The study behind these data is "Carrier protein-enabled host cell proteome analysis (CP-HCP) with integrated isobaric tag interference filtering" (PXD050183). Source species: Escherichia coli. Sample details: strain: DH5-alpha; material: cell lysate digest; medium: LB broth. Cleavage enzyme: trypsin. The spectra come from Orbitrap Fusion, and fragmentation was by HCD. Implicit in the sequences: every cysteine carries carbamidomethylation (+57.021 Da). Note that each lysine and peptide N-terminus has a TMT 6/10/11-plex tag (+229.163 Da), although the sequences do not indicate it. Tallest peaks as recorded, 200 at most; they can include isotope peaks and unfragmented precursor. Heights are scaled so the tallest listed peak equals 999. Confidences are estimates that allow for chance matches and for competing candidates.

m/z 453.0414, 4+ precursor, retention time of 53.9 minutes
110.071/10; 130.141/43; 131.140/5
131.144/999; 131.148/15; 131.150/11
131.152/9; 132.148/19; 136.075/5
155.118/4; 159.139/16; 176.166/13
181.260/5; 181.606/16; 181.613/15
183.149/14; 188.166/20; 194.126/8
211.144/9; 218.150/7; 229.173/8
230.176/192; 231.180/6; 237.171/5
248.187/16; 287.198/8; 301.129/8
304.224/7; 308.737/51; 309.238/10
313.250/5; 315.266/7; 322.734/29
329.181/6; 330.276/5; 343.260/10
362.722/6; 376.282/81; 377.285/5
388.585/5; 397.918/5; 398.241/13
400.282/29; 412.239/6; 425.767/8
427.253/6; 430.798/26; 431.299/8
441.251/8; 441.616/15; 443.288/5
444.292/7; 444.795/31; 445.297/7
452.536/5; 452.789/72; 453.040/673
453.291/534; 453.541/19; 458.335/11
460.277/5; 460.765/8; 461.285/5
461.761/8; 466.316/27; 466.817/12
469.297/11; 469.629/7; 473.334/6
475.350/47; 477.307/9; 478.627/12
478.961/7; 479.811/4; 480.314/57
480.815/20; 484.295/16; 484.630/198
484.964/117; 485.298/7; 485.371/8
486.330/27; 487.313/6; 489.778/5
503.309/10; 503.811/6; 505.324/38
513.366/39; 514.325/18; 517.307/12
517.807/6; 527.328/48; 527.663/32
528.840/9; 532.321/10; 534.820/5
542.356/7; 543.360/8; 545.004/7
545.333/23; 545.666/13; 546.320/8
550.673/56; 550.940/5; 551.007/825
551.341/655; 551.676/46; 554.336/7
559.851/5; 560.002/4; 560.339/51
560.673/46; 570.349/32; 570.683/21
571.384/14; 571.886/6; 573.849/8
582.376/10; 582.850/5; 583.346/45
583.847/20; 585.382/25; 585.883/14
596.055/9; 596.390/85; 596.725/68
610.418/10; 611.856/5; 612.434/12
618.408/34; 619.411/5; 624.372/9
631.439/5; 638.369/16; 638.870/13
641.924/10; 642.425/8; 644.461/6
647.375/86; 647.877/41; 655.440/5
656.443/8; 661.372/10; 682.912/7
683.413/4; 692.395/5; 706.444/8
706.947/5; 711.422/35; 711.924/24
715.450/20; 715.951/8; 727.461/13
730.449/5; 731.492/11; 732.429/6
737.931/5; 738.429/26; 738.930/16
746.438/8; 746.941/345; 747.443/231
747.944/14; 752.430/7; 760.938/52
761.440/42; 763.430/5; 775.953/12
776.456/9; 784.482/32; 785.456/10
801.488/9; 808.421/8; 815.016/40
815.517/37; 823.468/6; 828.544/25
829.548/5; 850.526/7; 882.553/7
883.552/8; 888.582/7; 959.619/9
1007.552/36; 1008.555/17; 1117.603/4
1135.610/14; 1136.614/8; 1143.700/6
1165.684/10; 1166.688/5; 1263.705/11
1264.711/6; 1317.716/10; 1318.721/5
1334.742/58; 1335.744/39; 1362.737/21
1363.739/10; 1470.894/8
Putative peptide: GKPFAPLLEK plus a sodium ion in place of a proton (+21.982 Da), site not determined, low
Identified fragments: 130.141 reporter | 131.140 reporter | 131.144 reporter | 131.148 reporter | 131.150 reporter | 131.152 reporter | 287.198 b1 | 322.734 b2(2+) | 376.282 y1 | 377.285 y1 M+1 | 425.767 y5(2+) | 444.795 b4(2+) | 445.297 b4(2+) M+1 | 453.040 prec(4+) | 453.291 prec(4+) M+1 | 453.541 prec(4+) M+2 | 461.285 y6(2+) | 480.314 b5(2+) | 480.815 b5(2+) M+1 | 528.840 b6(2+) | 534.820 y7(2+) | 583.346 y8(2+) | 583.847 y8(2+) M+1 | 585.382 b7(2+) | 585.883 b7(2+) M+1 | 641.924 b8(2+) | 642.425 b8(2+) M+1 | 644.461 b2 | 850.526 y5 | 888.582 b4 | 959.619 b5 | 1165.684 y8 | 1166.688 y8 M+1